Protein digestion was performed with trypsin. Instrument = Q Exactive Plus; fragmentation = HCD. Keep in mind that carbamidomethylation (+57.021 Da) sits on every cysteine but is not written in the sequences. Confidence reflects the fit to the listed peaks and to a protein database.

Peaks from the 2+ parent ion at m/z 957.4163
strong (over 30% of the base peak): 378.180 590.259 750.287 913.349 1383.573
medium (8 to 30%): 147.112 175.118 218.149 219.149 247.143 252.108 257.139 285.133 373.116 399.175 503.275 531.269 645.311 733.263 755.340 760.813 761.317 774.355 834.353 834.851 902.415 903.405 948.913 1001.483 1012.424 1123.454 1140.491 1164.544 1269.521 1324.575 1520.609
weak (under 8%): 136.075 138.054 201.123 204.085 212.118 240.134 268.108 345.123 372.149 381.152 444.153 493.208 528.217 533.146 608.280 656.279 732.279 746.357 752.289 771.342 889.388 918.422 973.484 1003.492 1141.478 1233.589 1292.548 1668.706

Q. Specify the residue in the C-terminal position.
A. K, lysine.

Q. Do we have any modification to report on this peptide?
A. Nope.

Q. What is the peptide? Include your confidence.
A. FVFHNEQVYCPDCAK (99%)

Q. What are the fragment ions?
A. 147.112 is y1 +K, 218.149 is y2 +A, 378.180 is y3 +C, 493.208 is y4 +D, 590.259 is y5 +P, 750.287 is y6 +C, 913.349 is y7 +Y, 1012.424 is y8 +V, 1140.491 is y9 +Q, 1269.521 is y10 +E, 1383.573 is y11 +N, 1520.609 is y12 +H, 760.813 is y12^2, 834.353 is y13^2 +F, 247.143 is b2 +FV, 531.269 is b4 +FH, 645.311 is b5 +N, 774.355 is b6 +E, 902.415 is b7 +Q, 1001.483 is b8 +V, 1164.544 is b9 +Y, 1324.575 is b10 +C, 201.123 is y2-NH3, 732.279 is y6-H2O, 733.263 is y6-NH3, 1123.454 is y9-NH3, 219.149 is a2, 503.275 is a4, 746.357 is a6, 973.484 is a8, 948.913 is prec-NH3^2, 252.108 is internal HN, 257.139 is internal FH-CO, 285.133 is internal FH, 372.149 is internal NEQ, 373.116 is internal CPD, 381.152 is internal HNE, 399.175 is internal FHN, 444.153 is internal PDCA, 528.217 is internal FHNE, 533.146 is internal CPDC, 136.075 is imm(Y), 761.317 is y12^2 M+1, 834.851 is y13^2 M+1